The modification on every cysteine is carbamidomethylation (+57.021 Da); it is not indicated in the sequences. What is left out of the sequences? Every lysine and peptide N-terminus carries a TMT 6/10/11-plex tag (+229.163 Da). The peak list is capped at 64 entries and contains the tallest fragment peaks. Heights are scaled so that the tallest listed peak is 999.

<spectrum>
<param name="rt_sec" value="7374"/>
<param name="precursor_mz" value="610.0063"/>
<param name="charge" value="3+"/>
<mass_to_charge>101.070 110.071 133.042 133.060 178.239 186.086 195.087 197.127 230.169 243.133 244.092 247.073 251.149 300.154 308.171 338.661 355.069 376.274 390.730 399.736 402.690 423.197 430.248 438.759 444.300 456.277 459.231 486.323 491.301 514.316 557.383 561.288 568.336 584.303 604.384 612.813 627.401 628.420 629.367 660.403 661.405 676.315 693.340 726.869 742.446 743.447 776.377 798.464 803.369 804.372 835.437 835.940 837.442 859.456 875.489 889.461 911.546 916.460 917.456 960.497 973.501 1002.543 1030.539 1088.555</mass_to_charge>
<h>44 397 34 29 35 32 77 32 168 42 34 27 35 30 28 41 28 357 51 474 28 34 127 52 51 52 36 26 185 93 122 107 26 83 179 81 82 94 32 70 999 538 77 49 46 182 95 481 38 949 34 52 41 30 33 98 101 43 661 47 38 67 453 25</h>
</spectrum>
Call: AEMDQILHGLDK (prob. 0.99)
Mods: only the fixed ones
Elemental formula: C74[13C]8H136N18[15N]2O24S
Share of listed intensity explained: 81%
Backbone bonds with an ion: 10 of 11
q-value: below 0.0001
Protein's organism: Felis catus
Order not shown by the fragments: A1-E2
Identified fragments: 661.405 [y4]; 804.372 [b5]; 917.456 [b6]; 676.315 [b4]; 798.464 [y5]; 399.736 [y5++]; 1030.539 [b7]; 110.071 [imm H]; 376.274 [y1]; 491.301 [y2]; 604.384 [y3]; 230.169 [whole tag]; 430.248 [b2]; 561.288 [b3]; 911.546 [y6]; 889.461 [a6]; 776.377 [a5]; 584.303 [b8++]; 612.813 [b9++]; 195.087 [internal HG]; 1002.543 [a7]; 456.277 [y6++]; 390.730 [y5-H2O++]; 726.869 [b11++]; 101.070 [imm Q]; 251.149 [internal LH]; 423.197 [internal HGLD]; 244.092 [internal DQ]; 308.171 [internal LHG]; 247.073 [internal MD]; 568.336 [y8-NH3++]
Apparently also in the isolation window: ITIADCGQI [z=2] - 444.300 [b2]; 557.383 [b3]; 628.420 [b4]; 743.447 [b5]; 960.497 [b7]; 1088.555 [b8]

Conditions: Sample organism: Felis catus. The sample: material: kidney cortex. Enzymatic digestion was performed using trypsin. What were the spectra measured on? Orbitrap Fusion Lumos.